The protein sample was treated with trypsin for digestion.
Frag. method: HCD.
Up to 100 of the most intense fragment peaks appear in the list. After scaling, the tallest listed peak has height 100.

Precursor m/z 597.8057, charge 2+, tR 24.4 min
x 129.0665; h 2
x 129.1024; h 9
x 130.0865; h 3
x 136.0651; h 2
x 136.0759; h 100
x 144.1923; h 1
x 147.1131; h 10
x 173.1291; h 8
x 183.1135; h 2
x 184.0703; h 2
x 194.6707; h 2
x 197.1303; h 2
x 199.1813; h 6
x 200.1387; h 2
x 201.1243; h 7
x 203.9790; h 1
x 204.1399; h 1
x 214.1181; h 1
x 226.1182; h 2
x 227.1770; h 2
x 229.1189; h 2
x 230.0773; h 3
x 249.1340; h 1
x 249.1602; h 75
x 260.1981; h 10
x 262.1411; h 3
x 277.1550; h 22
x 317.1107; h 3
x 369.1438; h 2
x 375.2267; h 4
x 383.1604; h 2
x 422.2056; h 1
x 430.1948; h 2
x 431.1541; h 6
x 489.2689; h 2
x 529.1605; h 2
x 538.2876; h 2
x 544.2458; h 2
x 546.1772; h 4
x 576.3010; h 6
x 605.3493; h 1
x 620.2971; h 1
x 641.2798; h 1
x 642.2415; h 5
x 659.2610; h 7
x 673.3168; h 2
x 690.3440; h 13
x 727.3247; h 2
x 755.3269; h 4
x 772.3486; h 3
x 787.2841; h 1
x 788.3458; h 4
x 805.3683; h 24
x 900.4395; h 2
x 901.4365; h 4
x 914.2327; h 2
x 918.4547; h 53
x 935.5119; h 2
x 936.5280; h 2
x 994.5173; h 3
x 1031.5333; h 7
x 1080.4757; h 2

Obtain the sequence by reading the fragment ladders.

The precursor at m/z 597.8057 with charge 2+ has a neutral mass of 1193.597 Da.

Beginning at water plus a proton (19.018), read the y ions from the C-terminus:
y1 147.1131: +128.0953 = K
y2 260.1981: +113.0850 = L/I
y3 375.2267: +115.0286 = D
y4 489.2689: +114.0422 = N
y5 576.3010: +87.0321 = S
y6 690.3440: +114.0430 = N
y7 805.3683: +115.0243 = D
y8 918.4547: +113.0864 = L/I
y9 1031.5333: +113.0786 = L/I
Last y ion to MH+: 163.07 = Y

The matched sequence, YLLDNSNDIK, has a theoretical mass of 1193.593 Da. The masses do not tell L from I, so that choice is not read from the ladders.

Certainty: 99%
Fragment matches: y1-H2O (129.10) | y1-NH3 (130.09) | Imm-Y (136.08) | y1 (147.11) | int. LL-CO (199.18) | int. LD-CO (201.12) | int. LL (227.18) | int. LD (229.12) | int. DN (230.08) | a2 (249.16) | y2 (260.20) | b2 (277.16) | int. DNS (317.11) | y3 (375.23) | int. LDNS (430.19) | int. DNSN (431.15) | y4 (489.27) | y5 (576.30) | y6-NH3 (673.32) | y6 (690.34) | y7-NH3 (788.35) | y7 (805.37) | y8-H2O (900.44) | y8-NH3 (901.44) | y8 (918.45) | y9 (1031.53)